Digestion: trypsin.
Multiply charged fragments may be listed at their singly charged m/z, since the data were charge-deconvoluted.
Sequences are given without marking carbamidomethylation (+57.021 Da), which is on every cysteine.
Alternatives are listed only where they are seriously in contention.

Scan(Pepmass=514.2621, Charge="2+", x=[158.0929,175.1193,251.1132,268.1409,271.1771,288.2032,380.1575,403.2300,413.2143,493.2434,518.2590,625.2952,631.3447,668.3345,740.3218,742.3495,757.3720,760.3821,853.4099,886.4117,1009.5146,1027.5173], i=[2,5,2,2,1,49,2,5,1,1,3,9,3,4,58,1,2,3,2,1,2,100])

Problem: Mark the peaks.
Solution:
| m/z | ion |
|---|---|
| 175.12 | y1 |
| 288.20 | y2 |
| 403.23 | y3 |
| 518.26 | y4 |
| 631.34 | y5 |
| 760.38 | y6 |
| 268.14 | b2 |
| 625.30 | b5 |
| 740.32 | b6 |
| 853.41 | b7 |
| 158.09 | y1-NH3 |
| 271.18 | y2-NH3 |
| 251.11 | b2-NH3 |
| 380.16 | b3-NH3 |
| 493.24 | b4-NH3 |
| 1027.52 | precursor |

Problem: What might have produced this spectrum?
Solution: [Gln->pyro-Glu]-QRELDDLR
Estimated confidence: confident
Runners-up: none found

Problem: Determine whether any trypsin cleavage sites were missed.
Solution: 1, located after R2.

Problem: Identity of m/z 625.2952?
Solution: m/z 625.2952 is assigned as b5, that is, the first 5 residues (QRELD), charge 1+.

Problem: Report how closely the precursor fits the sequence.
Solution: We calculate m/z 514.2620, so the error is +0.2 ppm.

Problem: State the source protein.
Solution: Ribosome-binding protein 1 isoform X1 (LOC118275350, A0A9R0DQW3, Spodoptera frugiperda), residues 830 to 837; it is shared, with other genes numbering 2.